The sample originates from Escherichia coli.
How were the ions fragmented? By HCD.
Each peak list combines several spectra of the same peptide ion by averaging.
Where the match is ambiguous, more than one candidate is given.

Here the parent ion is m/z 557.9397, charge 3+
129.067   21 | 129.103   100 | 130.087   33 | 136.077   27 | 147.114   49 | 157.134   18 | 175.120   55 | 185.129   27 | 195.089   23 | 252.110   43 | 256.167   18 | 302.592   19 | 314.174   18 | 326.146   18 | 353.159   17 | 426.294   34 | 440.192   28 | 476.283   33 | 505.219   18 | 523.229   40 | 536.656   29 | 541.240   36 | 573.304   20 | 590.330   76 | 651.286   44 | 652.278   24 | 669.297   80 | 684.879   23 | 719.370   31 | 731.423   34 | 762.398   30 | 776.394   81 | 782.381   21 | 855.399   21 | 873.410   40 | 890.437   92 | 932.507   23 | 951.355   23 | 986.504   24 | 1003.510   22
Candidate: HNTSTQLNGENST(me)VR
Chance of being right: 70%
Other possibilities: HNTSTQLNGENSTLR 25%
Assignments, assuming the first:
175.120  y1
476.283  y4
590.330  y5
719.370  y6
776.394  y7
890.437  y8
1003.510  y9
252.110  b2
353.159  b3
440.192  b4
541.240  b5
669.297  b6
782.381  b7
573.304  y5-NH3
873.410  y8-NH3
986.504  y9-NH3
523.229  b5-H2O
651.286  b6-H2O
652.278  b6-NH3
326.146  b6-H2O^2+